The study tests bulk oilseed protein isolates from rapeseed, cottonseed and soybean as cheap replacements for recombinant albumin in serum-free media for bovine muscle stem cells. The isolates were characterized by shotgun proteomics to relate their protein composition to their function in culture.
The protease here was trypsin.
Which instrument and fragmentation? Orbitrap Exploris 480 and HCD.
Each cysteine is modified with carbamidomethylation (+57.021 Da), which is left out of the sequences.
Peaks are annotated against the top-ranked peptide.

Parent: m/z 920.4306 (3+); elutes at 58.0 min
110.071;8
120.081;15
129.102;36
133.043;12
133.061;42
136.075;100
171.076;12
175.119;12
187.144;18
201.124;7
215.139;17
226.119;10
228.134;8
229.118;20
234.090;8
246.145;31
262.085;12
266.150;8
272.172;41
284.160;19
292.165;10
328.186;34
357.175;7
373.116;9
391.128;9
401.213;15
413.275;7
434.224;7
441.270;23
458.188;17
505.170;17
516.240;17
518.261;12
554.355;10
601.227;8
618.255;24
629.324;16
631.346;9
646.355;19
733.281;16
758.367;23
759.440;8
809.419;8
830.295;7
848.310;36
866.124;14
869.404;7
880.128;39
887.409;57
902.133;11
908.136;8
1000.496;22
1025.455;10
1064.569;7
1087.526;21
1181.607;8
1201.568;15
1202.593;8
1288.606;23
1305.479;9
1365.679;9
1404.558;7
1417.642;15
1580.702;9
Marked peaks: 133.06 [y1 +N] | 246.15 [y2 +L] | 434.22 [y4 +ST] | 1064.57 [y10] | 262.09 [b2 +CT] | 391.13 [b3 +E] | 505.17 [b4 +N] | 618.26 [b5 +L] | 733.28 [b6 +D] | 848.31 [b7 +D] | 1305.48 [b12] | 1404.56 [b13 +V] | 1025.46 [b19²⁺] | 228.13 [y2-H2O] | 229.12 [y2-NH3] | 373.12 [b3-H2O] | 601.23 [b5-NH3] | 830.30 [b7-H2O] | 133.04 [a1] | 234.09 [a2] | 357.18 [int(ENL)] | 458.19 [int(NLDD)] | 518.26 [int(PSLGY)] | 631.35 [int(PSLGYI)] | 136.08 [imm Y]
Match: CTENLDDPSSADVYKPSLGYISTLN [secure, 99%]
Modified residues: only the fixed ones | Calculated monoisotopic mass: 2758.2644 Da | Share of listed intensity explained: 40% | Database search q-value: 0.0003 | Precursor neutral mass: 2758.270 Da | Stretches of unproven order: C1-T2, P8-D12, Y14-K15, P16-G19, Y20-I21, S22-T23